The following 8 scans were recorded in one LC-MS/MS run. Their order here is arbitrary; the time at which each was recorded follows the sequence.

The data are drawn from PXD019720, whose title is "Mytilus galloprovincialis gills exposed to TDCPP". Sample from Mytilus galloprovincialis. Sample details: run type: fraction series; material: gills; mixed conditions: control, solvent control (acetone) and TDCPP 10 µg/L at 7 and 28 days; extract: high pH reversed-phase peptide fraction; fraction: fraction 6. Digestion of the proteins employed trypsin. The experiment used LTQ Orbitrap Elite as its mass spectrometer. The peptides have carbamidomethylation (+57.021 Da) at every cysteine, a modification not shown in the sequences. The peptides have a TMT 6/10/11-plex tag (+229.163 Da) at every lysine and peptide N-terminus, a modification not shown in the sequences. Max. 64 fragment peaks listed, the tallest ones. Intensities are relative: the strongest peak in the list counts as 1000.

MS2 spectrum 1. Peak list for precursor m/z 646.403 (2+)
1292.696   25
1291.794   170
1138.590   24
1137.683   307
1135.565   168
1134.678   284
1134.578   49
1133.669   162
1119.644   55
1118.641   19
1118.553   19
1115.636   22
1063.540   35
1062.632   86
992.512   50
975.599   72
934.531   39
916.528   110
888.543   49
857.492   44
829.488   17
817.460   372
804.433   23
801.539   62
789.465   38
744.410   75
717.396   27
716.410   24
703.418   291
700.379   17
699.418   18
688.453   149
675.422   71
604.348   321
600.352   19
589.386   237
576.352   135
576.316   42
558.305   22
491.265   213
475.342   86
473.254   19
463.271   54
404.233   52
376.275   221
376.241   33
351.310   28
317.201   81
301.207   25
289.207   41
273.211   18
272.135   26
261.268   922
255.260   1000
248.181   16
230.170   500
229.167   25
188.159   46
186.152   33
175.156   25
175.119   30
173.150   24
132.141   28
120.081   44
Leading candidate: SSSLVNVK, secure
Fragment assignments:
cleaved tag: 230.170
b6: 817.460
b4: 604.348
b5: 703.418
y3: 589.386
y1: 376.275
b3: 491.265
prec: 1291.794
y4: 688.453
a4: 576.352
b7: 916.528
y2: 475.342
b1: 317.201
y7: 975.599
a5: 675.422
y5: 801.539
a3: 463.271
b2: 404.233
a1: 289.207
a6: 789.465
a2: 376.241
b3-H2O: 473.254
Likely co-fragmented peptide: ASTSPALFNR, 2+, precursor 646.86. Ions: y1 175.119, b4 576.316, b6 744.410, y7 804.433, b7 857.492, y9 992.512
Recorded at 86.4 min

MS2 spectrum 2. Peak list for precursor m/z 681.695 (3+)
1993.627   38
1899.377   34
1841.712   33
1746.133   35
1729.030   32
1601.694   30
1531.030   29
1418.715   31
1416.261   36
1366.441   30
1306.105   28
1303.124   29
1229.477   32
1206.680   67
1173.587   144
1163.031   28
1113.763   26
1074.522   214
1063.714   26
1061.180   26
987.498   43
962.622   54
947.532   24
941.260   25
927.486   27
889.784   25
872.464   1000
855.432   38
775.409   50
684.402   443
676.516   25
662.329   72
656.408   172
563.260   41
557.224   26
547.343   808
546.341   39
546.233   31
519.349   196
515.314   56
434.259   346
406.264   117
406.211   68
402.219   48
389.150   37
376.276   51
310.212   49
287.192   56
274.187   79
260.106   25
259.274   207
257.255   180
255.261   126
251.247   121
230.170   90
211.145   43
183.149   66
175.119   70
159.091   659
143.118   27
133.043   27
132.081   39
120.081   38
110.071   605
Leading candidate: GFIHWVSDPIVCEVR, secure
Fragment assignments:
y7: 872.464
b3: 547.343
immonium W: 159.091
immonium H: 110.071
b4: 684.402
b2: 434.259
y9: 1074.522
a3: 519.349
a4: 656.408
y10: 1173.587
a2: 406.264
cleaved tag: 230.170
y2: 274.187
y5: 662.329
y1: 175.119
int PI-CO: 183.149
b1: 287.192
y6: 775.409
int PIV: 310.212
y8: 987.498
int PI: 211.145
y4: 563.260
y7-NH3: 855.432
immonium F: 120.081
int VCE: 389.150
y4-NH3: 546.233
immonium C(cam): 133.043
int VC: 260.106
Recorded at 158.8 min

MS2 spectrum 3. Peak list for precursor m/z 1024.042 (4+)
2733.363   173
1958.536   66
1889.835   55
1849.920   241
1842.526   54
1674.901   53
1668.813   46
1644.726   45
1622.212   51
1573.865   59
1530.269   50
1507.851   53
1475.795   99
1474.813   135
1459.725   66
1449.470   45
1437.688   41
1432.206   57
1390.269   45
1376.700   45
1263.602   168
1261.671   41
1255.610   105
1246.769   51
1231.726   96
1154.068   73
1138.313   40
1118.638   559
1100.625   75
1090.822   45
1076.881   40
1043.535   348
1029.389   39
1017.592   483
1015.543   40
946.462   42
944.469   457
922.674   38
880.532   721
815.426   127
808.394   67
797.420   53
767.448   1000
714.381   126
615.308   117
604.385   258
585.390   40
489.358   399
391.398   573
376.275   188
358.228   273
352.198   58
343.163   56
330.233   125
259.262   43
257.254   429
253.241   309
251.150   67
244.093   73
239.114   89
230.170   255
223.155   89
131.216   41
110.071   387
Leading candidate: GAPCVTEVPDRPVGEGPPFNLTVNEITHLYDLK, secure
Fragment assignments:
y4: 767.448
y5: 880.532
y7: 1118.638
y6: 1017.592
b7: 944.469
y2: 489.358
immonium H: 110.071
b8: 1043.535
b2: 358.228
y3: 604.385
cleaved tag: 230.170
y1: 376.275
b24: 2733.363
y10: 1474.813
b6: 815.426
b5: 714.381
a2: 330.233
b4: 615.308
b10: 1255.610
y8: 1231.726
int HL-CO: 223.155
int TH: 239.114
y7-H2O: 1100.625
int NE: 244.093
int HL: 251.150
y11: 1573.865
int ITH: 352.198
int VNE: 343.163
b6-H2O: 797.420
b27-NH3²⁺: 1530.269
a8: 1015.543
Recorded at 194.0 min

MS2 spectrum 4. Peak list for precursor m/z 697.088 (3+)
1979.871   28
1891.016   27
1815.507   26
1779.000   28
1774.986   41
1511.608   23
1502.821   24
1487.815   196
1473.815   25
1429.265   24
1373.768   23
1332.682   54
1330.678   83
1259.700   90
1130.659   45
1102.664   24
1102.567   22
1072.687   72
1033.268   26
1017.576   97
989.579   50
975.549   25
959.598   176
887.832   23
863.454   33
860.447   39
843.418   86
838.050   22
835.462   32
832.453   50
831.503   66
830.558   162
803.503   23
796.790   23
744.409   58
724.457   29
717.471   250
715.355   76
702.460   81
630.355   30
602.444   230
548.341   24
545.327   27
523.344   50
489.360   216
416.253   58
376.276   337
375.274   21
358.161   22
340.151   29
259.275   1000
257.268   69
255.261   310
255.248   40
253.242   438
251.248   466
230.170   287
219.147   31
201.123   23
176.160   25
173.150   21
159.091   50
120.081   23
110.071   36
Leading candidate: KDEWLELDLIK, secure
Fragment assignments:
y1: 376.276
cleaved tag: 230.170
y4: 717.471
y3: 602.444
y2: 489.360
b8: 1487.815
y6: 959.598
y5: 830.558
b4: 1017.576
b6: 1259.700
b2: 702.460
y7: 1072.687
b3: 831.503
b3²⁺: 416.253
b8²⁺: 744.409
immonium W: 159.091
a4: 989.579
b5: 1130.659
b6²⁺: 630.355
int ELD-H2O: 340.151
y10: 1502.821
a5: 1102.664
a3: 803.503
int ELD: 358.161
Recorded at 171.9 min

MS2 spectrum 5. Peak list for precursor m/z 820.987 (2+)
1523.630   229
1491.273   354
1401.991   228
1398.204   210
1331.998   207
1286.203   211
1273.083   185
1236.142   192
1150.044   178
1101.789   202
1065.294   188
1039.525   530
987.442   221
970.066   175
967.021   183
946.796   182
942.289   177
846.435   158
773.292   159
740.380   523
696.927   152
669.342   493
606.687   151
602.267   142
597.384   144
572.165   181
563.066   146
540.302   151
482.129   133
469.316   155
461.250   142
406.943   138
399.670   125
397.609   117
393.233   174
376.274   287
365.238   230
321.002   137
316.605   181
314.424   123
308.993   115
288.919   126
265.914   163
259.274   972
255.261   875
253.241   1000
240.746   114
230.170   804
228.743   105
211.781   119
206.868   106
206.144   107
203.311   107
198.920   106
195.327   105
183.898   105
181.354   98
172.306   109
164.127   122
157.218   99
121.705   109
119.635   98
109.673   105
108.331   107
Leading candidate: YFEALADLIK, secure
Fragment assignments:
cleaved tag: 230.170
b7: 1039.525
b4: 740.380
b3: 669.342
y1: 376.274
a1: 365.238
b1: 393.233
b2: 540.302
Recorded at 213.5 min

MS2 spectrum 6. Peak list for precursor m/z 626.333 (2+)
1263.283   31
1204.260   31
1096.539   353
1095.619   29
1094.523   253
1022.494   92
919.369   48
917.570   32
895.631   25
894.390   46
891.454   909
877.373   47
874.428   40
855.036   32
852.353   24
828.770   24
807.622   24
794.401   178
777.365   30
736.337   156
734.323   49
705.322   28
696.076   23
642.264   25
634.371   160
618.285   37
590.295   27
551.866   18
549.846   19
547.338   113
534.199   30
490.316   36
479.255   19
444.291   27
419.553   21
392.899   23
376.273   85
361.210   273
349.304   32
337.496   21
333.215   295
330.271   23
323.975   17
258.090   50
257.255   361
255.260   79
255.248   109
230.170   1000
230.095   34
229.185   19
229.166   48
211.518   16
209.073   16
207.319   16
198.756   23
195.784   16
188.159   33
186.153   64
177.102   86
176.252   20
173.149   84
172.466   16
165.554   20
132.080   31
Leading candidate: MPCSGNK, secure
Fragment assignments:
cleaved tag: 230.170
y6: 891.454
a1: 333.215
b1: 361.210
y5: 794.401
y4: 634.371
y3: 547.338
y1: 376.273
y6-NH3: 874.428
b3: 618.285
y2: 490.316
y5-NH3: 777.365
b4: 705.322
a3: 590.295
Recorded at 59.1 min

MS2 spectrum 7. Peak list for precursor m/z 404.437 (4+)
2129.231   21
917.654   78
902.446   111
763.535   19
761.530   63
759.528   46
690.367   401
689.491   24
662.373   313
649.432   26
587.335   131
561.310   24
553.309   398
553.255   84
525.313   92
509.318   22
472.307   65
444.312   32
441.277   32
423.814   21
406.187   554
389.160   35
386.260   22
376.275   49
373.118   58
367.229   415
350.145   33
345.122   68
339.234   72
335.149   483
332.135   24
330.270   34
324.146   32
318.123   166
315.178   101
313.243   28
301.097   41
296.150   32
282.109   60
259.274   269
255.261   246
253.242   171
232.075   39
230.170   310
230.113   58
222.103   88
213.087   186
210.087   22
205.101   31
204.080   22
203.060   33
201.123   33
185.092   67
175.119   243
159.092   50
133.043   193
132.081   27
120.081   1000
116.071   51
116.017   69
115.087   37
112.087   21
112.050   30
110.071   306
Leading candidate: HWHPDCFACR, secure
Fragment assignments:
immonium F: 120.081
y3: 406.187
y2: 335.149
b1: 367.229
b3: 690.367
b2: 553.309
a3: 662.373
cleaved tag: 230.170
immonium H: 110.071
y1: 175.119
immonium C(cam): 133.043
int PD: 213.087
y2-NH3: 318.123
b5: 902.446
a2: 525.313
y4: 553.255
a1: 339.234
int PD-CO: 185.092
int PDC: 373.118
immonium W: 159.092
int AC: 232.075
y3-NH3: 389.160
int HPD: 350.145
int WH: 324.146
int WH-CO: 296.150
int AC-CO: 204.080
immonium R-NH3: 112.087
Recorded at 62.1 min

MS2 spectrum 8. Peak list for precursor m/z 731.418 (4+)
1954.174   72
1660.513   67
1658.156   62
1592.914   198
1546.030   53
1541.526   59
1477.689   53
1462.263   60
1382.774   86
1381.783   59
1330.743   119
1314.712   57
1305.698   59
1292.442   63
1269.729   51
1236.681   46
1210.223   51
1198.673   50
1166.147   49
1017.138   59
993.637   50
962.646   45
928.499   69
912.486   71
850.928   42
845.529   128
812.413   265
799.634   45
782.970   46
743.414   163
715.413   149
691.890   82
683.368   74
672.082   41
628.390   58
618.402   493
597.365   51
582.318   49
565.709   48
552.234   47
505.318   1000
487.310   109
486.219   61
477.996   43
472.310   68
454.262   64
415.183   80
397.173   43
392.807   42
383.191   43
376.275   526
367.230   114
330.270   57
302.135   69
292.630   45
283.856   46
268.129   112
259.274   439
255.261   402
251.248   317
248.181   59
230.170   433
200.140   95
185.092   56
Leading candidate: HSQTEVKNPLPSTEAINLEK, secure
Fragment assignments:
y2: 505.318
y1: 376.275
y3: 618.402
cleaved tag: 230.170
b5: 812.413
b10: 1592.914
y4-NH3: 715.413
y5: 845.529
y10: 1330.743
b1: 367.230
y2-H2O: 487.310
b8: 1382.774
b8²⁺: 691.890
int PSTE: 415.183
b4: 683.368
int TEA: 302.135
int KN: 472.310
b2: 454.262
int PSTEA: 486.219
int PS: 185.092
b3: 582.318
Recorded at 109.1 min